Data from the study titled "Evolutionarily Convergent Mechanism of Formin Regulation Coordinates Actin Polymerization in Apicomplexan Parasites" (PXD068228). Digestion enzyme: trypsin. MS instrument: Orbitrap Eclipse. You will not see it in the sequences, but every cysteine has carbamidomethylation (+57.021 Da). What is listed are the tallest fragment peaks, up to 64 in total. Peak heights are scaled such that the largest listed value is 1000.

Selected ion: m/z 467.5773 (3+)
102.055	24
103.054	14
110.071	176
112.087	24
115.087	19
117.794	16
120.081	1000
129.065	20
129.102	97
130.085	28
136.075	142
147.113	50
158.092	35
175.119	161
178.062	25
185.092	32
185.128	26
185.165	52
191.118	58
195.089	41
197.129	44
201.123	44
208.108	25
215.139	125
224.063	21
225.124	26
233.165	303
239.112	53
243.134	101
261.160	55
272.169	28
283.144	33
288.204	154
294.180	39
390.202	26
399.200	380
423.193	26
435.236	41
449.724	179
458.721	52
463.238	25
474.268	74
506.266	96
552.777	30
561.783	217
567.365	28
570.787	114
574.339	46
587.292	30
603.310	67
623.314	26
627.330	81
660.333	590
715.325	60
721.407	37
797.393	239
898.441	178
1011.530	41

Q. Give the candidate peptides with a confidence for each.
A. FLELTHGEGELR
Estimated probability: 99%

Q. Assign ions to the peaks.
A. 102.055 is imm. E, 110.071 is imm. H, 112.087 is imm. R-NH3, 120.081 is imm. F, 158.092 is y1-NH3, 175.119 is y1, 195.089 is internal HG, 197.129 is internal LT-H2O, 215.139 is internal LT, 225.124 is internal LE-H2O, 233.165 is a2, 243.134 is internal LE, 261.160 is b2, 288.204 is y2, 390.202 is b3, 399.200 is y7^2, 449.724 is y8^2, 474.268 is y4, 506.266 is y9^2, 561.783 is y10-H2O^2, 570.787 is y10^2, 603.310 is y5, 627.330 is y11^2, 660.333 is y6, 797.393 is y7, 898.441 is y8, 1011.530 is y9